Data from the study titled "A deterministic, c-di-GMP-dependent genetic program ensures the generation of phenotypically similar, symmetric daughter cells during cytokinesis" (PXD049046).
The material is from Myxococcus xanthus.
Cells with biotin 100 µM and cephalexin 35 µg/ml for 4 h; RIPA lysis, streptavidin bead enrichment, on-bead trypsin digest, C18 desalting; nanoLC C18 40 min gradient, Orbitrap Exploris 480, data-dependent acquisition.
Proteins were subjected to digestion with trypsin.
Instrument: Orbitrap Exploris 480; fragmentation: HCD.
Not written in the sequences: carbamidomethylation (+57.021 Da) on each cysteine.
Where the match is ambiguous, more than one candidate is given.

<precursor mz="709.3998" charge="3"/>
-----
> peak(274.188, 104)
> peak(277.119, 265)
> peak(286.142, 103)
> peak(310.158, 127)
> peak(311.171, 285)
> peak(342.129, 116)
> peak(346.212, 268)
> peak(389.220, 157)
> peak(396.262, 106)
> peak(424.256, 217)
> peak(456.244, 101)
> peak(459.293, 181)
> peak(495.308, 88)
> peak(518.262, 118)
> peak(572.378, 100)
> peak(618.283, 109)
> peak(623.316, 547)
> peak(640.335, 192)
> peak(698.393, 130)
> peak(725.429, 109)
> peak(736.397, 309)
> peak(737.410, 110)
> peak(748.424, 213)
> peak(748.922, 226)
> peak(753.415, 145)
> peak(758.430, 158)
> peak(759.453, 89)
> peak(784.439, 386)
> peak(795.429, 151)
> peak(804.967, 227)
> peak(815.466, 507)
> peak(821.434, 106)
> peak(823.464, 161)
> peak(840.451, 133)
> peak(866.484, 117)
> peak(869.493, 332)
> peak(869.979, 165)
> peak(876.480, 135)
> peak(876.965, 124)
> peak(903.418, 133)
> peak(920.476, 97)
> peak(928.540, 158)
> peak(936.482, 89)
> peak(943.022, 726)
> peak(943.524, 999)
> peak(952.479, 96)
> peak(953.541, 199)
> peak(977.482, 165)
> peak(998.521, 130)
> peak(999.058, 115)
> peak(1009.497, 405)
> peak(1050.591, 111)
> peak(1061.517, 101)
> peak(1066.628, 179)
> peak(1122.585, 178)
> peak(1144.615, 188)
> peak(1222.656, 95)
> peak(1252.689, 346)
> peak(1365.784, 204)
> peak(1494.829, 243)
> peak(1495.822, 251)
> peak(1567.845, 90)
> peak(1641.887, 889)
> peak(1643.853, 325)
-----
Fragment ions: 943.524 (y16++ M+1), 943.022 (y16++), 869.493 (y15++), 1495.822 (y13+), 804.967 (y14++), 748.922 (y13++ M+1), 748.424 (y13++), 953.541 (y8+), 1066.628 (y9+), 389.220 (b3+), 840.451 (y7+), 518.262 (b4+), 725.429 (y6+), 456.244 (y4+)
Top hit: LQFEITTNILLDRLPDPK (possible, 50%); or LQFEITTNLLLDRLPDPK (possible, 50%)